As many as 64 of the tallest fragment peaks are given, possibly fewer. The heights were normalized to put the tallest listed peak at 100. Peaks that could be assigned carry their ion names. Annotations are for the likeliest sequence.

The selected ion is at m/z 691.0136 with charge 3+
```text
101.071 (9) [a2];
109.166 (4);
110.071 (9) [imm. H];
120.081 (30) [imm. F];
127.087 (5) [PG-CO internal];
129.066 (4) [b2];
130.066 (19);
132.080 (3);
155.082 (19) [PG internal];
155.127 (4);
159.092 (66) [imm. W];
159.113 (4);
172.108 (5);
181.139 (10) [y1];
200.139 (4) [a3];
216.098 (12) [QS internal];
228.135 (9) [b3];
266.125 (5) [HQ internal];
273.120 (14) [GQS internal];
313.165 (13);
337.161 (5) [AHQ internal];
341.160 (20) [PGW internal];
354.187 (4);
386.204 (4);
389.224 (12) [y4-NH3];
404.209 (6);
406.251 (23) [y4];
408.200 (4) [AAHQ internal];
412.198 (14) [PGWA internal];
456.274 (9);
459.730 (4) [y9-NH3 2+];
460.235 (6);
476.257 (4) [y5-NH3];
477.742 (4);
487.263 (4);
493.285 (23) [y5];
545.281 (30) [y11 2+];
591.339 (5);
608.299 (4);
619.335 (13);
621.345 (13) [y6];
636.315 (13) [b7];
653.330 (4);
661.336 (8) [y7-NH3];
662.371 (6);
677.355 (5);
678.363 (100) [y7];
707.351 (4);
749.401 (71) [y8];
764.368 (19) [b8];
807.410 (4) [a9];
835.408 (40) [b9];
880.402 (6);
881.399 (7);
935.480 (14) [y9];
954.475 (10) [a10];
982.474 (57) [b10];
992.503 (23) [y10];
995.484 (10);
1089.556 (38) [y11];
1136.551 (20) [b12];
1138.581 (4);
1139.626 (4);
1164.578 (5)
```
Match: GAVEAAHQAFPGWAGQSPGAR(+6.02)
Estimated confidence: 99%
Modifications: a heavy SILAC label on R21 | Elemental formula: C85[13C]6H133N29O27 | Theoretical neutral mass: 2070.0127 Da | Error: +3.0 ppm | Intensity explained: 82% | Bonds covered: 14 of 20 | Source protein: Aldehyde dehydrogenase family 16 member A1 (ALDH16A1, Q8IZ83) | Organism: Homo sapiens | Precursor neutral mass: 2070.019 Da | Order not shown by the fragments: G1-A2, E4-H7, P18-A20

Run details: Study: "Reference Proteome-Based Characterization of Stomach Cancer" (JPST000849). Source species: Homo sapiens. The sample: strain: SNU-1; material: cells; health: stomach cancer; fraction: fraction 7. Peptides were generated by digestion with trypsin. Note that the data were acquired on Q Exactive with HCD fragmentation.